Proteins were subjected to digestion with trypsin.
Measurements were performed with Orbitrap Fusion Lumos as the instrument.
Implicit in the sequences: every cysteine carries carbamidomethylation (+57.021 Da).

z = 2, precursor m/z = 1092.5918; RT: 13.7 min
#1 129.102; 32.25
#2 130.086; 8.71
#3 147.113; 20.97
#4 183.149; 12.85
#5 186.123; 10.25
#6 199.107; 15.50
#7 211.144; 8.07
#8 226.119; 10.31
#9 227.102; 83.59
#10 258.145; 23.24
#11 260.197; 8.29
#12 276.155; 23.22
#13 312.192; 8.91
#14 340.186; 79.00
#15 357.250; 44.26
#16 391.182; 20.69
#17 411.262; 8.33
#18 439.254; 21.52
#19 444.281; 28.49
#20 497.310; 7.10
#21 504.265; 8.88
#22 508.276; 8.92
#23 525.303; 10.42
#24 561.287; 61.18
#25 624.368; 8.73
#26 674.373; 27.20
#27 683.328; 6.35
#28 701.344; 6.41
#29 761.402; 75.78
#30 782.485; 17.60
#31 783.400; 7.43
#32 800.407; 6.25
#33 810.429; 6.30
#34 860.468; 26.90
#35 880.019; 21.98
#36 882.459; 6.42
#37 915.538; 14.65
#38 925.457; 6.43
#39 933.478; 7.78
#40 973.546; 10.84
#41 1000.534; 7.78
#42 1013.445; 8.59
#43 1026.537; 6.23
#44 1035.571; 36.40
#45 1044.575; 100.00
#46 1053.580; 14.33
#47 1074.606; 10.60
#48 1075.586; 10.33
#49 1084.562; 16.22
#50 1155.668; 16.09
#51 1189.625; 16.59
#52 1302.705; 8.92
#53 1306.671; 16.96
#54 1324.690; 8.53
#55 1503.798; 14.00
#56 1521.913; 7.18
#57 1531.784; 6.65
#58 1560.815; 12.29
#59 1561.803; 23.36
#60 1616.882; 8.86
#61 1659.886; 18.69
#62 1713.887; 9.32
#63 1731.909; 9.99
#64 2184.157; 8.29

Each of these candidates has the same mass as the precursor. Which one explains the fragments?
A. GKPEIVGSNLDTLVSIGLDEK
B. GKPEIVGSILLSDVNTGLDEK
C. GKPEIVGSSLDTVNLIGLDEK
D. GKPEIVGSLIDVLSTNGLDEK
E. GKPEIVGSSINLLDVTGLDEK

Answer: A
b and y ions matched: 20 for A, 11 for B, 12 for C, 11 for D and 12 for E.

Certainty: 0.99
Peak labels:
129.102	y1-H2O
130.086	y1-NH3
147.113	y1
186.123	b2
258.145	y2-H2O
276.155	y2
340.186	internal PEI
391.182	y3
439.254	internal PEIV
497.310	a5
504.265	y4
508.276	b5-NH3
525.303	b5
561.287	y5
624.368	b6
674.373	y6
761.402	y7
860.468	y8
882.459	b9
973.546	y9
1074.606	y10
1189.625	y11
1302.705	y12
1324.690	b13
1503.798	y14
1560.815	y15
1659.886	y16